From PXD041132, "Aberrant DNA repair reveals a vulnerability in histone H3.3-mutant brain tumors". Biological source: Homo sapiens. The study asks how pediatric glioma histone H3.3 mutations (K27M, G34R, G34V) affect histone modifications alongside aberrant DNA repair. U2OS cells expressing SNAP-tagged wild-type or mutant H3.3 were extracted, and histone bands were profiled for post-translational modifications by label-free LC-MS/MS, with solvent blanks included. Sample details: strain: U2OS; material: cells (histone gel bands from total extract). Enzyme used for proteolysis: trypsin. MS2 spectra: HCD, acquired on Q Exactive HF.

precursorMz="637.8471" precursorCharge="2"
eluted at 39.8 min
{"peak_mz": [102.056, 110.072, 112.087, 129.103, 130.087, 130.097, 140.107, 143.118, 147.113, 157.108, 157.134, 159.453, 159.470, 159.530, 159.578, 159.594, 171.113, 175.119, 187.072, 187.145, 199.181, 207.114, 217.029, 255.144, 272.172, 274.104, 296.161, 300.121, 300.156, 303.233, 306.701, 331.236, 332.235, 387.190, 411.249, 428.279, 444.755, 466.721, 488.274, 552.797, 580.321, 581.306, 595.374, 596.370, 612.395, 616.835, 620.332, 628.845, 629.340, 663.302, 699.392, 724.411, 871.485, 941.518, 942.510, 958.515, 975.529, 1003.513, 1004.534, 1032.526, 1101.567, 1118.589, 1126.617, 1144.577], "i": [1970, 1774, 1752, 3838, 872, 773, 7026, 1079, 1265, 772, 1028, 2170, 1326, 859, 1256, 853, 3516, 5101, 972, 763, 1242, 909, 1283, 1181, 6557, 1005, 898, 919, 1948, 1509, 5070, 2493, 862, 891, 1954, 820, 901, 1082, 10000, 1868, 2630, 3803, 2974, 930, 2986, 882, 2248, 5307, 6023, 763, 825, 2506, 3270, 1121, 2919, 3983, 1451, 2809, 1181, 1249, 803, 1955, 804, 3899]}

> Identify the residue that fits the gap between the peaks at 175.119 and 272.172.
A difference of 97.053 is observed; it matches proline (P), residue mass 97.053.

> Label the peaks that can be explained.
488.274 -> y7++; 272.172 -> y2; 629.340 -> p-NH3++; 628.845 -> p-H2O++; 175.119 -> y1; 958.515 -> y7-NH3; 1144.577 -> y9-NH3; 581.306 -> y9++; 171.113 -> b2; 871.485 -> y6-NH3; 612.395 -> y4; 595.374 -> y4-NH3; 1003.513 -> b8; 724.411 -> y5-NH3; 102.056 -> imm(E); 411.249 -> y3-NH3; 300.156 -> b3; 552.797 -> y8++; 112.087 -> imm(R-NH3); 975.529 -> y7; 255.144 -> y2-NH3; 143.118 -> a2; 274.104 -> internal-GES; 187.072 -> internal-GE; 444.755 -> y6++; 387.190 -> b4; 428.279 -> y3; 157.108 -> y1-H2O; 663.302 -> b6

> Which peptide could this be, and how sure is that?
LGESFEK[Propionyl]RPR - 0.90

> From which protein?
ELL-associated factor 1 (EAF1, Q96JC9), residues 18 to 27.